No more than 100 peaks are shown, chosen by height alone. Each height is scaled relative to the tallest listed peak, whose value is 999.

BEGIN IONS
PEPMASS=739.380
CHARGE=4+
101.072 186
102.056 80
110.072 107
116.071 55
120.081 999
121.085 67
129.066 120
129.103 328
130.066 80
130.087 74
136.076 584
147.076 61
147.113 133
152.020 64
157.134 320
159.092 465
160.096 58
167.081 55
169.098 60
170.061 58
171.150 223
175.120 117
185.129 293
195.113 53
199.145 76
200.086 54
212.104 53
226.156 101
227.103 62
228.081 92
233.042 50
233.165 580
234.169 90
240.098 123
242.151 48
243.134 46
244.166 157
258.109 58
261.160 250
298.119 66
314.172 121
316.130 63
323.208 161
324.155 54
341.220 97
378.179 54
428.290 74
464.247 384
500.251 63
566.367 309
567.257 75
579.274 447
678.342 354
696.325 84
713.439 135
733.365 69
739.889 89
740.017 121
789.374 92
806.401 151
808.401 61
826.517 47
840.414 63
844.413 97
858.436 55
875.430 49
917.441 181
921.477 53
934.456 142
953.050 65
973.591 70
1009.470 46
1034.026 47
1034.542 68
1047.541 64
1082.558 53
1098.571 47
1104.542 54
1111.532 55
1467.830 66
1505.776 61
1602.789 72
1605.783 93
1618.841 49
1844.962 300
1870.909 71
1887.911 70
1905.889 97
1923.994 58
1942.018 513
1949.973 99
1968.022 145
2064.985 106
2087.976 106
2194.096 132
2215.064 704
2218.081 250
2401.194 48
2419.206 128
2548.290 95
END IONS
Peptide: FLEQQNQVLQTKWELLQQVDTSTR with a sodium ion in place of a proton (+21.982 Da) (unlocalised)
How sure: 0.40
Annotation: immonium F (120.081) | a2 (233.165) | immonium W (159.092) | y5 (579.274) | y4 (464.247) | y6 (678.342) | b2 (261.160) | immonium Q (101.072) | y8-NH3 (917.441) | y7 (806.401) | y16 (1968.022) | y8 (934.456) | y1 (175.120) | int QVL (341.220) | y21-NH3 (2548.290) | y7-NH3 (789.374) | a2+i (234.169) | immonium E (102.056) | int TKWE(+21.98) (567.257) | immonium F+i (121.085) | y9 (1047.541) | b4-H2O (500.251) | immonium W+i (160.096) | b9-H2O (1082.558)

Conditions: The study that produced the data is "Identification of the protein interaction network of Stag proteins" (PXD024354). Sample species: Homo sapiens. Sample conditions: strain: HCT116 RAD21-mAID-mClover OsTIR1; material: chromatin-bound protein immunoprecipitate. Protease: trypsin. Tandem mass spectra were obtained on Q Exactive. Processing: isotope clusters collapsed and converted to charge 1; other peaks left as measured.